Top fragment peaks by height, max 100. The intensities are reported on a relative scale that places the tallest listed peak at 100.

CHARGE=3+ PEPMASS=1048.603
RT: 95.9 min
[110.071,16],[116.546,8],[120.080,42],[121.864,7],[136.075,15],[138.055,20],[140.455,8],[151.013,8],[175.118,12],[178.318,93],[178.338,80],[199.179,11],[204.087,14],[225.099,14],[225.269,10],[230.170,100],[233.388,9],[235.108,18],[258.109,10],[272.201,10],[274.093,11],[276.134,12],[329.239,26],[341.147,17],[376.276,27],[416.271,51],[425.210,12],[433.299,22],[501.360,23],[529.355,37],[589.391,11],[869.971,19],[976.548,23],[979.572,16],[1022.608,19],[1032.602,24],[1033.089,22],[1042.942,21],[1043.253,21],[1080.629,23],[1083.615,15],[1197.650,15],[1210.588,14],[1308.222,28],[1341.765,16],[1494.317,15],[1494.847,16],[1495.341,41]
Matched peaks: [(376.28, "y1"), (433.30, "y2"), (979.57, "y8"), (1080.63, "y9"), (1308.22, "y20^2+"), (329.24, "b1"), (416.27, "b2"), (529.36, "b3"), (869.97, "b11^2+"), (1032.60, "b14^2+"), (1197.65, "b18^2+"), (501.36, "a3"), (1042.94, "p-17^3+"), (120.08, "Imm-F"), (136.08, "Imm-Y"), (230.17, "whole tag")]
Peptide: (tmt)-VSIPEYYEGK(tmt)NVLLTGATGFLGK(tmt)
Reliability: fairly high, 90%
Lower-ranked matches: none in contention
Mods: a TMT 6/10/11-plex tag on the N-terminus, a TMT 6/10/11-plex tag on K10 and a TMT 6/10/11-plex tag on K23 | Molecular formula: C138[13C]12H238N29[15N]3O40 | Intensity explained: 44% | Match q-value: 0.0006 | Protein match: Fatty acyl-CoA reductase 1 (FAR1, Q8WVX9) | Stretches of unproven order: P4-N11, V12-L14, G16-T18, G19-L21

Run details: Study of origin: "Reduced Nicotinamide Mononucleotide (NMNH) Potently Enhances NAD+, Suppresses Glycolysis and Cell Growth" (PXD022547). This one is from Homo sapiens. The sample: material: cultured cells. Digestion enzyme: trypsin. The spectra come from Orbitrap Fusion Lumos, and fragmentation was by HCD.